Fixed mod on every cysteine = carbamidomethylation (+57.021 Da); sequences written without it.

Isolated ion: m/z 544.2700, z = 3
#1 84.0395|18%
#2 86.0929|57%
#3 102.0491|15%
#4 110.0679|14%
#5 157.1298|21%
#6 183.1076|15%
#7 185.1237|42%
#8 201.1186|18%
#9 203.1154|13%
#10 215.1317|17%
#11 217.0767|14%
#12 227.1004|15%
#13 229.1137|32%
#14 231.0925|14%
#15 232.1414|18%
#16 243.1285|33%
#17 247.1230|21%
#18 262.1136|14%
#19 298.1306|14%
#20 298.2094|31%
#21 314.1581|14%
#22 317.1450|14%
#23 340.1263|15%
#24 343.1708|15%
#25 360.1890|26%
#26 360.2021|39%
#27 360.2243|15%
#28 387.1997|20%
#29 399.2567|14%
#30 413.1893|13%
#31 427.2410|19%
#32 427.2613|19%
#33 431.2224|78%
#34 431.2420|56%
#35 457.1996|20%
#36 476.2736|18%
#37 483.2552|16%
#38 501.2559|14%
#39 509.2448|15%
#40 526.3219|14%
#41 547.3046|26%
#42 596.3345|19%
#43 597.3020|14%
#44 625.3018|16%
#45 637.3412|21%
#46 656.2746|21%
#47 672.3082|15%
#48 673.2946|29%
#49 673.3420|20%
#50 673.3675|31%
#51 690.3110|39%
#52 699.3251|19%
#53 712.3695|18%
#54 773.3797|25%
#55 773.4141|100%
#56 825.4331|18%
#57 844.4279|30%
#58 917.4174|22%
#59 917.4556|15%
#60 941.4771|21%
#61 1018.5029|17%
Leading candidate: FNISNGGPAPEAITDK, 0.90
PTMs: none; Formula: C71H111N19O25; Protein match: Phosphoglucomutase-1 (PGM1, P36871); Order not shown by the fragments: F1-N2, I3-G7, P10-E11, I13-K16
Identified fragments: {"86.0929": "imm L/I", "690.3110": "b7", "844.4279": "y8", "673.2946": "b7-NH3", "547.3046": "y5", "773.3797": "y7", "941.4771": "y9", "387.1997": "y7^2", "476.2736": "y4", "672.3082": "b7-H2O", "262.1136": "b2"}

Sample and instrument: Sampled organism(s): Homo sapiens. Sample details: strain: induced pluripotent stem cell line 606A1, passage 46; material: cell lysate. Protease for the digest: trypsin. Instrument used: TripleTOF 5600.